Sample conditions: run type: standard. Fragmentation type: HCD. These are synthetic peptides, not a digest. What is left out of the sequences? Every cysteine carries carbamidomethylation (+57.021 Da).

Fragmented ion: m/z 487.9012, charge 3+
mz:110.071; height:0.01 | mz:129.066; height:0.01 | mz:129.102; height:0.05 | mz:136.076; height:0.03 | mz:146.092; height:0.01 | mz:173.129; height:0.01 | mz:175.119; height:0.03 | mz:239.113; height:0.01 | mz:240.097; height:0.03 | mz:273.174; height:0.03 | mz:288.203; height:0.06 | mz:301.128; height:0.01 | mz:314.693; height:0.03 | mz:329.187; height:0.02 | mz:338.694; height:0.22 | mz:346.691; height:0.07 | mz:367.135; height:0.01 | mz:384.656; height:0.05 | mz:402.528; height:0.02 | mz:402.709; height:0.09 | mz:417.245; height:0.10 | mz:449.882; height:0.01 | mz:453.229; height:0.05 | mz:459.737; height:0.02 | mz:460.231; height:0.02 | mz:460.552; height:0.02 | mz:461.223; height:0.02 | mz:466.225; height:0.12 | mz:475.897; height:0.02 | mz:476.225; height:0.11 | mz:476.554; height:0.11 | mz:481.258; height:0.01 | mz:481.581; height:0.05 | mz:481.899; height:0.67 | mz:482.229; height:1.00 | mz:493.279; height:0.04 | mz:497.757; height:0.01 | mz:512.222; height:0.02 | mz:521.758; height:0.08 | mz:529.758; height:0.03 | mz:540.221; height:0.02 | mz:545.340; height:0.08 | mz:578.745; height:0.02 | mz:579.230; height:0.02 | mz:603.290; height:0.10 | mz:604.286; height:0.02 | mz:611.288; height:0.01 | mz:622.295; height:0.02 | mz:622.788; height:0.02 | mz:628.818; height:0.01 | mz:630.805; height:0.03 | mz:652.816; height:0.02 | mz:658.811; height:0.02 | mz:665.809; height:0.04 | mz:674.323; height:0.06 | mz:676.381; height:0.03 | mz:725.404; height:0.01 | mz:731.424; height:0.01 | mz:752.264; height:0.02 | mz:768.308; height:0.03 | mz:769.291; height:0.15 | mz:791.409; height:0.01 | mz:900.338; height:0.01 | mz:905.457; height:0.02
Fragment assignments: 110.071: H immonium, 136.076: Y immonium, 175.119: y1+, 239.113: b2-H2O+, 240.097: b2-NH3+, 273.174: y4++, 288.203: y2+, 301.128: internal YH, 338.694: y5++, 367.135: internal HND, 384.656: b6-H2O++, 402.528: y9+++, 417.245: y3+, 453.229: y7++, 481.899: precursor-H2O+++, 482.229: precursor-NH3+++, 521.758: y8++, 540.221: b4-NH3+, 545.340: y4+, 578.745: b9-H2O++, 603.290: y9++, 658.811: y10-NH3++, 676.381: y5+, 768.308: b6-H2O+, 769.291: b6-NH3+, 791.409: y6+, 900.338: b7-NH3+, 905.457: y7+
Ranking:
#1 QQYHNDMKEIR [confident]
Modifications: none; Intensity explained: 71%; Stretches of unproven order: none